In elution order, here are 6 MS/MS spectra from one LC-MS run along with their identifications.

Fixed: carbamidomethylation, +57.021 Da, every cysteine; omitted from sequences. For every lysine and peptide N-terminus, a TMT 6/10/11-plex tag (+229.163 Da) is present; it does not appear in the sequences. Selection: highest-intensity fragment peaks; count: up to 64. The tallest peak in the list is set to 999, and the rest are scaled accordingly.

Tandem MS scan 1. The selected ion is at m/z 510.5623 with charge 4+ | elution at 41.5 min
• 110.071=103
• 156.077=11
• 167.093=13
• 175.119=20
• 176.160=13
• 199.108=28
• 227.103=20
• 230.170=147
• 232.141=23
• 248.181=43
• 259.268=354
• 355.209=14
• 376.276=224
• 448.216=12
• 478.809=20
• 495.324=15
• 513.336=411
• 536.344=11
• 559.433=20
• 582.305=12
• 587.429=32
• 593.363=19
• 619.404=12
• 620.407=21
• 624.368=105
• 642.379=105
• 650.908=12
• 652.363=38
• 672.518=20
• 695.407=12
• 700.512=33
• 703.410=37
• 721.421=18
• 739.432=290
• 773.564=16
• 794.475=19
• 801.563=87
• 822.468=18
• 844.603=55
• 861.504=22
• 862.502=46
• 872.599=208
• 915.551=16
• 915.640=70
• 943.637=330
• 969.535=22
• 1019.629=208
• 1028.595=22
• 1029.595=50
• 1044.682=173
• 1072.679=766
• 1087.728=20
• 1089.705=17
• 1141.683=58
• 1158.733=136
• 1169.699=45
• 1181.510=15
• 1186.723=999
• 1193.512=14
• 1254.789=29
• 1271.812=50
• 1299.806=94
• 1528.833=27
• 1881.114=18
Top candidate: KLTAAENLPEHK with an M+1 precursor 99%
Modified residues: only the fixed ones; Molecular formula: C83[13C]12H159N20[15N]3O25; Calculated monoisotopic mass: 2037.2191 Da; Protein match: Putative ATP-dependent helicase/translocase YwqA (ywqA, P94593); Position in protein: 430-441
Assignments:
• 110.071=103 <immonium H>
• 156.077=11 <?>
• 167.093=13 <?>
• 175.119=20 <?>
• 176.160=13 <?>
• 199.108=28 <int. PE-CO>
• 227.103=20 <int. PE>
• 230.170=147 <intact tag>
• 232.141=23 <?>
• 248.181=43 <?>
• 259.268=354 <?>
• 355.209=14 <?>
• 376.276=224 <y1+>
• 448.216=12 <?>
• 478.809=20 <?>
• 495.324=15 <y2-H2O+>
• 513.336=411 <y2+>
• 536.344=11 <?>
• 559.433=20 <a1+>
• 582.305=12 <?>
• 587.429=32 <b1+>
• 593.363=19 <?>
• 619.404=12 <?>
• 620.407=21 <?>
• 624.368=105 <y3-H2O+>
• 642.379=105 <y3+>
• 650.908=12 <?>
• 652.363=38 <?>
• 672.518=20 <a2+>
• 695.407=12 <?>
• 700.512=33 <b2+>
• 703.410=37 <?>
• 721.421=18 <y4-H2O+>
• 739.432=290 <y4+>
• 773.564=16 <a3+>
• 794.475=19 <?>
• 801.563=87 <b3+>
• 822.468=18 <?>
• 844.603=55 <a4+>
• 861.504=22 <?>
• 862.502=46 <?>
• 872.599=208 <b4+>
• 915.551=16 <?>
• 915.640=70 <a5+>
• 943.637=330 <b5+>
• 969.535=22 <?>
• 1019.629=208 <?>
• 1028.595=22 <?>
• 1029.595=50 <?>
• 1044.682=173 <a6+>
• 1072.679=766 <b6+>
• 1087.728=20 <?>
• 1089.705=17 <?>
• 1141.683=58 <?>
• 1158.733=136 <a7+>
• 1169.699=45 <b7-NH3+>
• 1181.510=15 <?>
• 1186.723=999 <b7+>
• 1193.512=14 <?>
• 1254.789=29 <?>
• 1271.812=50 <a8+>
• 1299.806=94 <b8+>
• 1528.833=27 <?>
• 1881.114=18 <?>

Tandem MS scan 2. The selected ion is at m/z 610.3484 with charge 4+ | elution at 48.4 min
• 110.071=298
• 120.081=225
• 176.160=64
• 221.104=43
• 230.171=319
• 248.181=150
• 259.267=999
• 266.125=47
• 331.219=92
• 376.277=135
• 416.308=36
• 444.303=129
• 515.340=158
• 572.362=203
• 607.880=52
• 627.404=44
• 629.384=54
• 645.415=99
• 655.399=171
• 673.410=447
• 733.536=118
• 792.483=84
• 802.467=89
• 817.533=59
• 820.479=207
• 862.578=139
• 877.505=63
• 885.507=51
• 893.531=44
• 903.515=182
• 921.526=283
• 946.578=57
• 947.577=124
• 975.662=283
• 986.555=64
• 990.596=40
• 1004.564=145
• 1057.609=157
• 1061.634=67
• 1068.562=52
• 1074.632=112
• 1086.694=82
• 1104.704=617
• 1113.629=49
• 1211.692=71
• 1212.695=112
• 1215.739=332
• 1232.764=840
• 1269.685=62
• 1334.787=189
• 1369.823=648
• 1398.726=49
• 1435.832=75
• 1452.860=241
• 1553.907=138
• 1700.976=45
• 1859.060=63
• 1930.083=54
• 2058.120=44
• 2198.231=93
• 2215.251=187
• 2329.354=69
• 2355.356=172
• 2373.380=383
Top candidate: TIAGTFTM[Oxidation]HQELEKK with an M+1 precursor 99%
Modified residues: oxidation on M8; Molecular formula: C100[13C]12H184N23[15N]3O31S; Calculated monoisotopic mass: 2436.3655 Da; Protein match: 8-amino-7-oxononanoate synthase 1 (kbl, O31777); Position in protein: 79-93
Assignments:
• 110.071=298 <immonium H>
• 120.081=225 <immonium F>
• 176.160=64 <?>
• 221.104=43 <?>
• 230.171=319 <intact tag>
• 248.181=150 <?>
• 259.267=999 <?>
• 266.125=47 <int. HQ>
• 331.219=92 <b1+>
• 376.277=135 <y1+>
• 416.308=36 <a2+>
• 444.303=129 <b2+>
• 515.340=158 <b3+>
• 572.362=203 <b4+>
• 607.880=52 <y6-H2O++>
• 627.404=44 <?>
• 629.384=54 <?>
• 645.415=99 <a5+>
• 655.399=171 <b5-H2O+>
• 673.410=447 <b5+>
• 733.536=118 <y2+>
• 792.483=84 <a6+>
• 802.467=89 <b6-H2O+>
• 817.533=59 <?>
• 820.479=207 <b6+>
• 862.578=139 <y3+>
• 877.505=63 <?>
• 885.507=51 <?>
• 893.531=44 <a7+>
• 903.515=182 <b7-H2O+>
• 921.526=283 <b7+>
• 946.578=57 <?>
• 947.577=124 <?>
• 975.662=283 <y4+>
• 986.555=64 <?>
• 990.596=40 <?>
• 1004.564=145 <b8-CH4SO+>
• 1057.609=157 <?>
• 1061.634=67 <?>
• 1068.562=52 <b8+>
• 1074.632=112 <?>
• 1086.694=82 <y5-H2O+>
• 1104.704=617 <y5+>
• 1113.629=49 <?>
• 1211.692=71 <?>
• 1212.695=112 <?>
• 1215.739=332 <y6-NH3+>
• 1232.764=840 <y6+>
• 1269.685=62 <b10-CH4SO+>
• 1334.787=189 <?>
• 1369.823=648 <y7+>
• 1398.726=49 <b11-CH4SO+>
• 1435.832=75 <?>
• 1452.860=241 <y8-CH4SO+>
• 1553.907=138 <y9-CH4SO+>
• 1700.976=45 <y10-CH4SO+>
• 1859.060=63 <?>
• 1930.083=54 <y13-CH4SO+>
• 2058.120=44 <?>
• 2198.231=93 <?>
• 2215.251=187 <?>
• 2329.354=69 <?>
• 2355.356=172 <?>
• 2373.380=383 <?>

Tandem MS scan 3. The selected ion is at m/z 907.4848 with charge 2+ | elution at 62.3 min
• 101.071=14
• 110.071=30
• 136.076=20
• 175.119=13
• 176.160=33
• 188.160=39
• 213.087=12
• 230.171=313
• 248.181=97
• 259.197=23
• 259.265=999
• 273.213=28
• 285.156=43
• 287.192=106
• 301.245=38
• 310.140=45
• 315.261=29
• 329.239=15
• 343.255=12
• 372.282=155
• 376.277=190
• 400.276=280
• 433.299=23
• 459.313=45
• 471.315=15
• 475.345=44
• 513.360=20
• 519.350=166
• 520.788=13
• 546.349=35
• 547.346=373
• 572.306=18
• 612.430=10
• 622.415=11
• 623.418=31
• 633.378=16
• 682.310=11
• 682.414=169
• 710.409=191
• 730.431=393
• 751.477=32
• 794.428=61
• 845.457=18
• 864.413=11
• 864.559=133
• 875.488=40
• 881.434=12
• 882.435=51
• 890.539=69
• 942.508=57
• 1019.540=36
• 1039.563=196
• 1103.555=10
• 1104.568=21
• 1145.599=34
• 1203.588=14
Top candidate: GLFYPPDPSSM[Oxidation]K with an M+1 precursor 98%
Modified residues: oxidation on M11; Molecular formula: C78[13C]8H131N15[15N]2O23S; Calculated monoisotopic mass: 1811.9534 Da; Protein match: Glycolate oxidase subunit GlcD (glcD, P94535); Position in protein: 126-137
Assignments:
• 101.071=14 <?>
• 110.071=30 <?>
• 136.076=20 <immonium Y>
• 175.119=13 <?>
• 176.160=33 <?>
• 188.160=39 <?>
• 213.087=12 <?>
• 230.171=313 <intact tag>
• 248.181=97 <?>
• 259.197=23 <a1+>
• 259.265=999 <?>
• 273.213=28 <?>
• 285.156=43 <?>
• 287.192=106 <b1+>
• 301.245=38 <?>
• 310.140=45 <int. PPD>
• 315.261=29 <?>
• 329.239=15 <?>
• 343.255=12 <?>
• 372.282=155 <a2+>
• 376.277=190 <y1+>
• 400.276=280 <b2+>
• 433.299=23 <?>
• 459.313=45 <y2-CH4SO+>
• 471.315=15 <?>
• 475.345=44 <?>
• 513.360=20 <?>
• 519.350=166 <a3+>
• 520.788=13 <?>
• 546.349=35 <y3-CH4SO+>
• 547.346=373 <b3+>
• 572.306=18 <?>
• 612.430=10 <?>
• 622.415=11 <?>
• 623.418=31 <?>
• 633.378=16 <y4-CH4SO+>
• 682.310=11 <?>
• 682.414=169 <a4+>
• 710.409=191 <b4+>
• 730.431=393 <y5-CH4SO+>
• 751.477=32 <?>
• 794.428=61 <y5+>
• 845.457=18 <y6-CH4SO+>
• 864.413=11 <?>
• 864.559=133 <?>
• 875.488=40 <?>
• 881.434=12 <?>
• 882.435=51 <?>
• 890.539=69 <?>
• 942.508=57 <y7-CH4SO+>
• 1019.540=36 <b7+>
• 1039.563=196 <y8-CH4SO+>
• 1103.555=10 <y8+>
• 1104.568=21 <y8+ isotope>
• 1145.599=34 <?>
• 1203.588=14 <?>

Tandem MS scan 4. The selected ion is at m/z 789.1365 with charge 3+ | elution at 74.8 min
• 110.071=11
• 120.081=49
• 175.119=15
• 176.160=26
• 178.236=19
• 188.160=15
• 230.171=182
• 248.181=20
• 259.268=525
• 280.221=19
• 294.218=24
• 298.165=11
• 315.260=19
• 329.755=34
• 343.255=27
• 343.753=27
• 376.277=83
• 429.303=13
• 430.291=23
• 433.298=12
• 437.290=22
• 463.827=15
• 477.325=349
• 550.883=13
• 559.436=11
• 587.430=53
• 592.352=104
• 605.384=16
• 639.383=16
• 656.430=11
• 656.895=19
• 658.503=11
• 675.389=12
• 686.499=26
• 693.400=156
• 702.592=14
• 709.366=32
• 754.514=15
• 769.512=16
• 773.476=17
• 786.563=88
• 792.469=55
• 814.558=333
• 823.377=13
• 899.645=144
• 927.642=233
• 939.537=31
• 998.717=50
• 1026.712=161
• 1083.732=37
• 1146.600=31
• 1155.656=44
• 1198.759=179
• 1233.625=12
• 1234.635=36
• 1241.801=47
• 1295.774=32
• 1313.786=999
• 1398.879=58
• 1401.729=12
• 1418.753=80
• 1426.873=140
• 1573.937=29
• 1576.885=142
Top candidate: KVQLVGDDLFVTN[Deamidated]TK 99%
Modified residues: deamidation on N13; Molecular formula: C99[13C]12H184N21[15N]3O31; Calculated monoisotopic mass: 2364.3873 Da; Mass error: +0.2 ppm; Protein match: Enolase (eno, P37869); Position in protein: 308-322
Assignments:
• 110.071=11 <?>
• 120.081=49 <immonium F>
• 175.119=15 <?>
• 176.160=26 <?>
• 178.236=19 <?>
• 188.160=15 <?>
• 230.171=182 <intact tag>
• 248.181=20 <?>
• 259.268=525 <?>
• 280.221=19 <?>
• 294.218=24 <b1++>
• 298.165=11 <?>
• 315.260=19 <?>
• 329.755=34 <?>
• 343.255=27 <?>
• 343.753=27 <b2++>
• 376.277=83 <y1+>
• 429.303=13 <?>
• 430.291=23 <?>
• 433.298=12 <?>
• 437.290=22 <?>
• 463.827=15 <?>
• 477.325=349 <y2+>
• 550.883=13 <?>
• 559.436=11 <a1+>
• 587.430=53 <b1+>
• 592.352=104 <y3+>
• 605.384=16 <?>
• 639.383=16 <?>
• 656.430=11 <?>
• 656.895=19 <?>
• 658.503=11 <a2+>
• 675.389=12 <y4-H2O+>
• 686.499=26 <b2+>
• 693.400=156 <y4+>
• 702.592=14 <?>
• 709.366=32 <?>
• 754.514=15 <?>
• 769.512=16 <?>
• 773.476=17 <?>
• 786.563=88 <a3+>
• 792.469=55 <y5+>
• 814.558=333 <b3+>
• 823.377=13 <?>
• 899.645=144 <a4+>
• 927.642=233 <b4+>
• 939.537=31 <y6+>
• 998.717=50 <a5+>
• 1026.712=161 <b5+>
• 1083.732=37 <b6+>
• 1146.600=31 <?>
• 1155.656=44 <?>
• 1198.759=179 <b7+>
• 1233.625=12 <?>
• 1234.635=36 <?>
• 1241.801=47 <?>
• 1295.774=32 <b8-H2O+>
• 1313.786=999 <b8+>
• 1398.879=58 <a9+>
• 1401.729=12 <?>
• 1418.753=80 <?>
• 1426.873=140 <b9+>
• 1573.937=29 <b10+>
• 1576.885=142 <?>

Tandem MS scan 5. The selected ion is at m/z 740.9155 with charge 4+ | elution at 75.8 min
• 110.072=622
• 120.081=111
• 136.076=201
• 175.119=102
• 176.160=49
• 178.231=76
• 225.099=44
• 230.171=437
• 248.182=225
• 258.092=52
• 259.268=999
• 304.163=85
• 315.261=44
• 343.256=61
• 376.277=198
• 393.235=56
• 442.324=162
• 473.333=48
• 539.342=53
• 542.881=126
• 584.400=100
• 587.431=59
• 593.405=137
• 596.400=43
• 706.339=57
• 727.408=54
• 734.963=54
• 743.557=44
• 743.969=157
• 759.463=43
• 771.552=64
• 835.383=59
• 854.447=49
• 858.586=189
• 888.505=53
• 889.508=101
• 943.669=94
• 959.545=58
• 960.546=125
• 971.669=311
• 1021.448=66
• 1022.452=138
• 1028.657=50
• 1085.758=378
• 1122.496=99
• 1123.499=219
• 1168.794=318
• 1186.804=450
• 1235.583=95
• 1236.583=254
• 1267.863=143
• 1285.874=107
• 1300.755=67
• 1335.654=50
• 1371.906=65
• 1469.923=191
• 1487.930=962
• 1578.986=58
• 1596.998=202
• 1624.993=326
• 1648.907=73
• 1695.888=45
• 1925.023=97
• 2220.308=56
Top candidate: KALSILTVSDHVLTGEETTAEER with an M+3 precursor 99%
Modified residues: only the fixed ones; Molecular formula: C122[13C]8H219N31[15N]2O44; Calculated monoisotopic mass: 2956.6123 Da; Protein match: Purine nucleoside phosphorylase DeoD-type (deoD, O34925); Position in protein: 194-216
Assignments:
• 110.072=622 <immonium H>
• 120.081=111 <?>
• 136.076=201 <?>
• 175.119=102 <y1+>
• 176.160=49 <?>
• 178.231=76 <?>
• 225.099=44 <?>
• 230.171=437 <intact tag>
• 248.182=225 <?>
• 258.092=52 <?>
• 259.268=999 <?>
• 304.163=85 <y2+>
• 315.261=44 <?>
• 343.256=61 <?>
• 376.277=198 <?>
• 393.235=56 <?>
• 442.324=162 <?>
• 473.333=48 <?>
• 539.342=53 <?>
• 542.881=126 <b6++>
• 584.400=100 <b7-H2O++>
• 587.431=59 <b1+>
• 593.405=137 <b7++>
• 596.400=43 <?>
• 706.339=57 <y6+>
• 727.408=54 <?>
• 734.963=54 <b10-H2O++>
• 743.557=44 <a3+>
• 743.969=157 <b10++>
• 759.463=43 <?>
• 771.552=64 <b3+>
• 835.383=59 <y7+>
• 854.447=49 <?>
• 858.586=189 <b4+>
• 888.505=53 <?>
• 889.508=101 <?>
• 943.669=94 <a5+>
• 959.545=58 <?>
• 960.546=125 <?>
• 971.669=311 <b5+>
• 1021.448=66 <y9+>
• 1022.452=138 <y9+ isotope>
• 1028.657=50 <?>
• 1085.758=378 <?>
• 1122.496=99 <y10+>
• 1123.499=219 <y10+ isotope>
• 1168.794=318 <?>
• 1186.804=450 <?>
• 1235.583=95 <y11+>
• 1236.583=254 <y11+ isotope>
• 1267.863=143 <?>
• 1285.874=107 <?>
• 1300.755=67 <?>
• 1335.654=50 <?>
• 1371.906=65 <b9+>
• 1469.923=191 <?>
• 1487.930=962 <?>
• 1578.986=58 <?>
• 1596.998=202 <?>
• 1624.993=326 <?>
• 1648.907=73 <?>
• 1695.888=45 <?>
• 1925.023=97 <?>
• 2220.308=56 <?>

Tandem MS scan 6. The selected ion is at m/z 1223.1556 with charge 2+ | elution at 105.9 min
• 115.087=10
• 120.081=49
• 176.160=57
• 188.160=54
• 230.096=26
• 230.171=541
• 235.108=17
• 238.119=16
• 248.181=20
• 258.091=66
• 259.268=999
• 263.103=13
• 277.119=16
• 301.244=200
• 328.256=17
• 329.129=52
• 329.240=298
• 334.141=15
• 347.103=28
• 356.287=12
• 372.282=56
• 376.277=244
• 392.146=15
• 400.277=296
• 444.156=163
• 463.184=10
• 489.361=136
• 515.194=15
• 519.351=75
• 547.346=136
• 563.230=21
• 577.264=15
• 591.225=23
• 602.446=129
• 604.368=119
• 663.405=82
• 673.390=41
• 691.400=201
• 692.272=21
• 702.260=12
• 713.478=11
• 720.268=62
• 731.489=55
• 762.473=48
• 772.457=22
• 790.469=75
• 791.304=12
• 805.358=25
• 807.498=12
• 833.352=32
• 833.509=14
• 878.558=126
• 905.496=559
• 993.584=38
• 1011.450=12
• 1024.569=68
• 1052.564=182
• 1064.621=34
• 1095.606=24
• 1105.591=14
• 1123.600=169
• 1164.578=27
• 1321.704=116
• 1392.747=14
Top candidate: VAFGSVDFAPCADFELLK with an M+1 precursor 99%
Modified residues: only the fixed ones; Molecular formula: C108[13C]8H176N22[15N]2O31S; Calculated monoisotopic mass: 2443.2863 Da; Protein match: Purine nucleoside phosphorylase DeoD-type (deoD, O34925); Position in protein: 118-135
Assignments:
• 115.087=10 <?>
• 120.081=49 <immonium F>
• 176.160=57 <?>
• 188.160=54 <?>
• 230.096=26 <int. PC-CO>
• 230.171=541 <intact tag>
• 235.108=17 <int. DF-CO>
• 238.119=16 <?>
• 248.181=20 <?>
• 258.091=66 <int. PC>
• 259.268=999 <?>
• 263.103=13 <int. DF>
• 277.119=16 <int. FE>
• 301.244=200 <a1+>
• 328.256=17 <?>
• 329.129=52 <int. APC>
• 329.240=298 <b1+>
• 334.141=15 <int. DFA>
• 347.103=28 <int. CAD>
• 356.287=12 <?>
• 372.282=56 <a2+>
• 376.277=244 <y1+>
• 392.146=15 <int. DFE>
• 400.277=296 <b2+>
• 444.156=163 <int. PCAD>
• 463.184=10 <int. ADFE>
• 489.361=136 <y2+>
• 515.194=15 <?>
• 519.351=75 <a3+>
• 547.346=136 <b3+>
• 563.230=21 <?>
• 577.264=15 <?>
• 591.225=23 <int. PCADF>
• 602.446=129 <y3+>
• 604.368=119 <b4+>
• 663.405=82 <a5+>
• 673.390=41 <b5-H2O+>
• 691.400=201 <b5+>
• 692.272=21 <?>
• 702.260=12 <?>
• 713.478=11 <y4-H2O+>
• 720.268=62 <int. PCADFE>
• 731.489=55 <y4+>
• 762.473=48 <a6+>
• 772.457=22 <b6-H2O+>
• 790.469=75 <b6+>
• 791.304=12 <?>
• 805.358=25 <?>
• 807.498=12 <?>
• 833.352=32 <?>
• 833.509=14 <?>
• 878.558=126 <y5+>
• 905.496=559 <b7+>
• 993.584=38 <y6+>
• 1011.450=12 <?>
• 1024.569=68 <a8+>
• 1052.564=182 <b8+>
• 1064.621=34 <y7+>
• 1095.606=24 <a9+>
• 1105.591=14 <b9-H2O+>
• 1123.600=169 <b9+>
• 1164.578=27 <?>
• 1321.704=116 <y9+>
• 1392.747=14 <y10+>

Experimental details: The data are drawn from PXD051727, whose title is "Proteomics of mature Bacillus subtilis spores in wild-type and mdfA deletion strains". Biological source: Bacillus subtilis PY79. Sample details: strain: PY79; material: mature spores; extract: high pH reversed-phase peptide fraction; fraction: 5. The proteins underwent trypsin digestion. The mass spectrometer used for acquisition was Orbitrap Fusion.